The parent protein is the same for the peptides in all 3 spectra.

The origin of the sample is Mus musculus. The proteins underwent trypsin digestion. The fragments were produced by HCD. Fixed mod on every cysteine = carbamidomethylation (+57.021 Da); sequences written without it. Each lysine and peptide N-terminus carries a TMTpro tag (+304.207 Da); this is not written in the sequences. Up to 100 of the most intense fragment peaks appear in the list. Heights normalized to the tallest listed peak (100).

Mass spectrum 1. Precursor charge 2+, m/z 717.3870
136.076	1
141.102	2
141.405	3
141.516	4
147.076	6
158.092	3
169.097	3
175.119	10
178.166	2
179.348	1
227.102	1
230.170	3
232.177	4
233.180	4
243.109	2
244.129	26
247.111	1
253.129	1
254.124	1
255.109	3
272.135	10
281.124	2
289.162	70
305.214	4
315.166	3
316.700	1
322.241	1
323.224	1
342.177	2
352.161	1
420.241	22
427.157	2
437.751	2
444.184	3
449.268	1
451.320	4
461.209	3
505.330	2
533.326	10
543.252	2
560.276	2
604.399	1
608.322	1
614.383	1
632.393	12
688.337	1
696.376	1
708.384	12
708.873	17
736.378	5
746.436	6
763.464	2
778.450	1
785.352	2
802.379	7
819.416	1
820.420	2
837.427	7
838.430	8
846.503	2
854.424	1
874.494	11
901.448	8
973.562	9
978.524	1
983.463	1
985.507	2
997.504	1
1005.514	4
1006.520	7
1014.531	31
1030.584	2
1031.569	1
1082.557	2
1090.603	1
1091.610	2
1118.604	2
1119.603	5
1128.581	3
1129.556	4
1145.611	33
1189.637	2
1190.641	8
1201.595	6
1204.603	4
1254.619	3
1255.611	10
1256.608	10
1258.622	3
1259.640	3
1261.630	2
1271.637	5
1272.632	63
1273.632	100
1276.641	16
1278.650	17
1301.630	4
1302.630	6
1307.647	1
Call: DIVNQVGDNR - almost certain, 99%
Annotated peaks:
| m/z | ion |
|---|---|
| 175.119 | y1 |
| 289.162 | y2 |
| 461.209 | y4 |
| 560.276 | y5 |
| 688.337 | y6 |
| 802.379 | y7 |
| 901.448 | y8 |
| 1014.531 | y9 |
| 420.241 | b1 |
| 533.326 | b2 |
| 632.393 | b3 |
| 746.436 | b4 |
| 874.494 | b5 |
| 973.562 | b6 |
| 1030.584 | b7 |
| 1145.611 | b8 |
| 158.092 | y1-NH3 |
| 272.135 | y2-NH3 |
| 444.184 | y4-NH3 |
| 543.252 | y5-NH3 |
| 785.352 | y7-NH3 |
| 997.504 | y9-NH3 |
| 614.383 | b3-H2O |
| 1128.581 | b8-NH3 |
| 505.330 | a2 |
| 604.399 | a3 |
| 846.503 | a5 |
| 708.384 | precursor-H2O^2 |
| 708.873 | precursor-NH3^2 |
| 243.109 | internal-NQ |
| 342.177 | internal-VNQ |
| 305.214 | whole tag |

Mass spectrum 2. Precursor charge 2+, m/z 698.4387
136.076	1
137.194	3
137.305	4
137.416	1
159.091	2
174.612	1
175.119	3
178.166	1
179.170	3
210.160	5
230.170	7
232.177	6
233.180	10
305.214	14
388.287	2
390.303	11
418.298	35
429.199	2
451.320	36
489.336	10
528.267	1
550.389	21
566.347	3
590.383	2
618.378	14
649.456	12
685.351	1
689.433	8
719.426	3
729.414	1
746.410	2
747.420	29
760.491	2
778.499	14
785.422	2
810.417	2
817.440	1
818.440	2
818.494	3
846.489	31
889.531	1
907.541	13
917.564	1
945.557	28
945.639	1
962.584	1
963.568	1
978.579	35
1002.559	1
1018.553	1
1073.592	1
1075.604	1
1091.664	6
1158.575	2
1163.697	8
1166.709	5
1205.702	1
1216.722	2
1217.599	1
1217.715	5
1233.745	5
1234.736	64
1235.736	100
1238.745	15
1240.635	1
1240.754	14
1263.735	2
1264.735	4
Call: IAEEVVK - almost certain, 99%
Annotated peaks:
| m/z | ion |
|---|---|
| 451.320 | y1 |
| 550.389 | y2 |
| 649.456 | y3 |
| 778.499 | y4 |
| 907.541 | y5 |
| 978.579 | y6 |
| 418.298 | b1 |
| 489.336 | b2 |
| 618.378 | b3 |
| 747.420 | b4 |
| 846.489 | b5 |
| 945.557 | b6 |
| 760.491 | y4-H2O |
| 889.531 | y5-H2O |
| 729.414 | b4-H2O |
| 390.303 | a1 |
| 590.383 | a3 |
| 719.426 | a4 |
| 818.494 | a5 |
| 917.564 | a6 |
| 689.433 | precursor-H2O^2 |
| 429.199 | internal-AEEV |
| 305.214 | whole tag |

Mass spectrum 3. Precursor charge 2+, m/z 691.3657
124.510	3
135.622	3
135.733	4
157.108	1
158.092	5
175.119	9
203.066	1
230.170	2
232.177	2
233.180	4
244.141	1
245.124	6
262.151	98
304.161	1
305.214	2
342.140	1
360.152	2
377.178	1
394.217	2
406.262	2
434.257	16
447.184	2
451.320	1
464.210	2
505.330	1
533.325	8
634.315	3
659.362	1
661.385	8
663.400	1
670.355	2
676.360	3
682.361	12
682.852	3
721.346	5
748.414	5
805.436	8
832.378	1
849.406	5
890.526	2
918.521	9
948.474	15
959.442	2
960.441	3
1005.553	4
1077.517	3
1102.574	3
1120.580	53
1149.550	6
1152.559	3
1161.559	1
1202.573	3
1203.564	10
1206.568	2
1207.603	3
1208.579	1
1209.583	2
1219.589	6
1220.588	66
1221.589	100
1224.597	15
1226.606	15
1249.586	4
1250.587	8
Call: EVQSGLSDSR - almost certain, 99%
Annotated peaks:
| m/z | ion |
|---|---|
| 175.119 | y1 |
| 262.151 | y2 |
| 377.178 | y3 |
| 464.210 | y4 |
| 634.315 | y6 |
| 721.346 | y7 |
| 849.406 | y8 |
| 948.474 | y9 |
| 434.257 | b1 |
| 533.325 | b2 |
| 661.385 | b3 |
| 748.414 | b4 |
| 805.436 | b5 |
| 918.521 | b6 |
| 1005.553 | b7 |
| 1120.580 | b8 |
| 1207.603 | b9 |
| 157.108 | y1-H2O |
| 158.092 | y1-NH3 |
| 244.141 | y2-H2O |
| 245.124 | y2-NH3 |
| 360.152 | y3-NH3 |
| 447.184 | y4-NH3 |
| 832.378 | y8-NH3 |
| 1102.574 | b8-H2O |
| 406.262 | a1 |
| 505.330 | a2 |
| 890.526 | a6 |
| 682.361 | precursor-H2O^2 |
| 682.852 | precursor-NH3^2 |
| 203.066 | internal-SD |
| 305.214 | whole tag |

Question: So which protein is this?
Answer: Cytoplasmic dynein 2 heavy chain 1 (Dync2h1, Q45VK7).